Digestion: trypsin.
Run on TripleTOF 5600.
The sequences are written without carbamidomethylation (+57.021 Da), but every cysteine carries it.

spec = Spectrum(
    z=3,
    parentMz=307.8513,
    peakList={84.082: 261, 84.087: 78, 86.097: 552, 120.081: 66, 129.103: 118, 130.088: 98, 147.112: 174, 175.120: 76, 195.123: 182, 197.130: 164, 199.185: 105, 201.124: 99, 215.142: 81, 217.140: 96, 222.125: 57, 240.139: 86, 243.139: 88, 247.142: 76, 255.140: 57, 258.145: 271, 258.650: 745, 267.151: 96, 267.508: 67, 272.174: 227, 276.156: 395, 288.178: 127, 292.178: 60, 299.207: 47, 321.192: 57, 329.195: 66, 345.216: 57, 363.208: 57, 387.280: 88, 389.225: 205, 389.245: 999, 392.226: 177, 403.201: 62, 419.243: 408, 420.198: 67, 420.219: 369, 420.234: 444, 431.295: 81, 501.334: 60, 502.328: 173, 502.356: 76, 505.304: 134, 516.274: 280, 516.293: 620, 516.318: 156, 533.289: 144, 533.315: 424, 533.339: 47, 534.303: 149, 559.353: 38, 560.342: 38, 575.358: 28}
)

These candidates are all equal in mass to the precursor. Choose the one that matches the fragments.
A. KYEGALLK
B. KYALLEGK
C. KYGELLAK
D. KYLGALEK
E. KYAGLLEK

Answer: E
Ion matches (b and y): 2 for A, 3 for B, 1 for C, 5 for D and 9 for E.

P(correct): 0.95
Peak identities:
84.08: imm. K-NH3
86.10: imm. L/I
129.10: y1-H2O
130.09: y1-NH3
147.11: y1
195.12: y3²⁺
258.15: y2-H2O
258.65: b5-NH3²⁺
276.16: y2
363.21: b3
389.25: y3
403.20: b4-NH3
420.22: b4
502.33: y4
516.27: b5-NH3
533.32: b5
559.35: y5